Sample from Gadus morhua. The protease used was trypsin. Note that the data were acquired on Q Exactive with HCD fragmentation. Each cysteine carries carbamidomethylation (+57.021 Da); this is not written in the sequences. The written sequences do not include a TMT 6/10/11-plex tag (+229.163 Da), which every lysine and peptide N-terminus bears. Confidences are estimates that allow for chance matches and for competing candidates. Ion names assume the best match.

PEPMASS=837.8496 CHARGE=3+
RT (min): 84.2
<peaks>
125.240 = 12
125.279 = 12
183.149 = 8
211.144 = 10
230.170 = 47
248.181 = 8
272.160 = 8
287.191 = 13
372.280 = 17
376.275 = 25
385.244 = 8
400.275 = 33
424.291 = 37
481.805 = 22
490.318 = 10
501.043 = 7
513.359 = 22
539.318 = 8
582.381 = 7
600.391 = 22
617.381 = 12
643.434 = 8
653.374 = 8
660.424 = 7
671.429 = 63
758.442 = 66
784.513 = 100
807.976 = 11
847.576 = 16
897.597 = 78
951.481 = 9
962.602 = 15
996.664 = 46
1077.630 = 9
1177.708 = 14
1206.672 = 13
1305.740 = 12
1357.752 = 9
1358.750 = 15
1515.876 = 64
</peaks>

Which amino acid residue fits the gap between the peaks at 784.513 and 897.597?
The spacing of 113.084 matches leucine or isoleucine (L/I), whose residue mass is 113.084.

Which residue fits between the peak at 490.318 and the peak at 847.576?
The distance between the peaks is 357.258, which fits the residue mass of lysine (K) with a TMT 6/10/11-plex tag, 357.258.

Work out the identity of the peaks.
183.149 (internal PL-28) | 211.144 (internal PL) | 230.170 (tag ion) | 272.160 (internal ISA) | 287.191 (b(1)) | 372.280 (a(2)) | 376.275 (y(1)) | 385.244 (internal IISA) | 400.275 (b(2)) | 424.291 (y(3)^2+) | 481.805 (y(4)^2+) | 490.318 (y(2)) | 513.359 (b(3)) | 539.318 (y(5)^2+) | 582.381 (b(4)-18) | 600.391 (b(4)) | 643.434 (a(5)) | 653.374 (y(7)^2+) | 671.429 (b(5)) | 758.442 (y(9)^2+) | 784.513 (b(6)) | 807.976 (y(10)^2+) | 847.576 (y(3)) | 897.597 (b(7)) | 962.602 (y(4)) | 996.664 (b(8)) | 1077.630 (y(5)) | 1206.672 (y(6)) | 1305.740 (y(7)) | 1515.876 (y(9))

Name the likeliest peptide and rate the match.
1. GIISALLVPLVEDDKNK - 99%

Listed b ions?
b1, b2, b3, b4, b5, b6, b7 and b8.

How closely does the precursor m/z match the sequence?
The calculated value is m/z 837.8503, and the resulting error is -0.9 ppm.

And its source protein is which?
Apolipoprotein Bb, tandem duplicate 1 (A0A8C5B269), residues 147 to 163; it is shared, with other genes numbering 3.